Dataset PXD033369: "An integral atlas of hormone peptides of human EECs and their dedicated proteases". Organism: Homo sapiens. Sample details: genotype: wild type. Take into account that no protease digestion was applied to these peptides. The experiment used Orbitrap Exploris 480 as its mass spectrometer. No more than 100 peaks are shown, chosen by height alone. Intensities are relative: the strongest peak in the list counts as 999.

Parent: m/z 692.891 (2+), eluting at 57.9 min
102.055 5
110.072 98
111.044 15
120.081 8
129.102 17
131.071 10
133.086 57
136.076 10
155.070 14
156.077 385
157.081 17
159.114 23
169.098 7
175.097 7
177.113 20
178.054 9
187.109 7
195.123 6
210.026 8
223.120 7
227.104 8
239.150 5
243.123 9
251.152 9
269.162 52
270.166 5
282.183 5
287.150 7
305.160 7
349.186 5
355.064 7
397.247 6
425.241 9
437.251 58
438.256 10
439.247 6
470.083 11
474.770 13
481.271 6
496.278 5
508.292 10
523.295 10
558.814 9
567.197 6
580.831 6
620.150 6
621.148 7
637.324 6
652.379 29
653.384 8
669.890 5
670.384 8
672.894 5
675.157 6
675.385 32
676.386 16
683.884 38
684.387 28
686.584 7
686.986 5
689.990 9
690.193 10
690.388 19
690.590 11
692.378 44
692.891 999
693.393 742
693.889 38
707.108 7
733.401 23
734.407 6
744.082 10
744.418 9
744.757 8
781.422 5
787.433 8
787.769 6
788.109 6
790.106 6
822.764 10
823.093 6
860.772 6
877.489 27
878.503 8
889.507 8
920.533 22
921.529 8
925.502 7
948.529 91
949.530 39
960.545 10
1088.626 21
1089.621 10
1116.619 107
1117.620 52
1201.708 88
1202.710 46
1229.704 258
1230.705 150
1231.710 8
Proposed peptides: {"[Gln->pyro-Glu]-QLSLARPQAPALH": "99%"}
Calculated mass: 1383.7623 Da
Bond coverage: 9 of 12
Taxon: Homo sapiens
Stretches of unproven order: Q1-L2, S3-L4, P7-Q8
Fragment matches:
- 110.072: immonium H
- 156.077: y1
- 157.081: y1 isotope
- 169.098: internal-AP
- 251.152: y2-H2O
- 269.162: y2
- 270.166: y2 isotope
- 282.183: internal-PAL
- 397.247: a4
- 425.241: b4
- 437.251: y4
- 438.256: y4 isotope
- 439.247: b8^2
- 474.770: b9^2
- 496.278: b5
- 508.292: y5
- 523.295: b10^2
- 558.814: b11^2
- 580.831: y11^2
- 652.379: b6
- 653.384: b6 isotope
- 683.884: prec-H2O^2
- 684.387: prec-H2O^2 isotope
- 692.891: prec^2
- 693.393: prec^2 isotope
- 693.889: prec^2 2nd isotope
- 733.401: y7
- 734.407: y7 isotope
- 877.489: b8
- 889.507: y8
- 920.533: a9
- 921.529: a9 isotope
- 948.529: b9
- 949.530: b9 isotope
- 960.545: y9
- 1088.626: a11
- 1089.621: a11 isotope
- 1116.619: b11
- 1117.620: b11 isotope
- 1201.708: a12
- 1202.710: a12 isotope
- 1229.704: b12
- 1230.705: b12 isotope
- 1231.710: b12 2nd isotope